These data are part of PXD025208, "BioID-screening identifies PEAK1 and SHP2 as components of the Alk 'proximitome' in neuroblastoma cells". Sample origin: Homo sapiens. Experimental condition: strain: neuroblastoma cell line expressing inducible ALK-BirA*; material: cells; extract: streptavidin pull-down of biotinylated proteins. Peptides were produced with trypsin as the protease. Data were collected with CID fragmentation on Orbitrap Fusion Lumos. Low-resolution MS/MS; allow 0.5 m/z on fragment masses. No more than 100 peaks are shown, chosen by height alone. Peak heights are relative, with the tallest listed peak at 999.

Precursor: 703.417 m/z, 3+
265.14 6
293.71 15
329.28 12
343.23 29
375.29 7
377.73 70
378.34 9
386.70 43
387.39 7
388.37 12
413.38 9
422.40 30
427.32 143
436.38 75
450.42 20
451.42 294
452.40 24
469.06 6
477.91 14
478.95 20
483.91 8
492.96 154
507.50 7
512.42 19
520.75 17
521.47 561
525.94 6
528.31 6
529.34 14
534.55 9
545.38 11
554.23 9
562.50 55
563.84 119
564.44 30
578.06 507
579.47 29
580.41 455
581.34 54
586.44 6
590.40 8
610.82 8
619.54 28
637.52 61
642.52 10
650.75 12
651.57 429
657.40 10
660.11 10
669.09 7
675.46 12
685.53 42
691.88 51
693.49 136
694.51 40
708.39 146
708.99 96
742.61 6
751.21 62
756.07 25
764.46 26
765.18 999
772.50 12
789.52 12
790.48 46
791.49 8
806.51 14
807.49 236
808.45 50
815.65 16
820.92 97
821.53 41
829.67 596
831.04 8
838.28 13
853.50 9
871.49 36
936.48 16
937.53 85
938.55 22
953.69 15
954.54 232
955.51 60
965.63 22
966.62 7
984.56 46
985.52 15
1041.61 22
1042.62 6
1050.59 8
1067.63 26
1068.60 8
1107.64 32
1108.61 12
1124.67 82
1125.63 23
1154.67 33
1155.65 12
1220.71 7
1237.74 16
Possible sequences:
1. (+304.21)-SHGVSVLGIFNLEK(+304.21)	0.99
Modifications: a TMTpro tag on the N-terminus and a TMTpro tag on K14
Cleavages seen: 10 of 13
Fragment matches: 451.42 y1; 580.41 y2; 693.49 y3; 807.49 y4; 954.54 y5; 1067.63 y6; 1124.67 y7; 619.54 y8++; 685.53 b4; 343.23 b4++; 386.70 b5++; 871.49 b6; 436.38 b6++; 984.56 b7; 492.96 b7++; 1041.61 b8; 521.47 b8++; 1154.67 b9; 578.06 b9++; 651.57 b10++; 708.39 b11++; 765.18 b12++; 829.67 b13++; 937.53 y5-NH3; 1107.64 y7-NH3; 427.32 b6-H2O++; 756.07 b12-H2O++; 820.92 b13-NH3++ or b13-H2O++; 452.40 y1 iso1; 581.34 y2 iso1; 694.51 y3 iso1; 808.45 y4 iso1; 938.55 y5-NH3 iso1; 955.51 y5 iso1; 985.52 b7 iso1; 1042.62 b8 iso1; 1068.60 y6 iso1; 1108.61 y7-NH3 iso1; 1125.63 y7 iso1; 1155.65 b9 iso1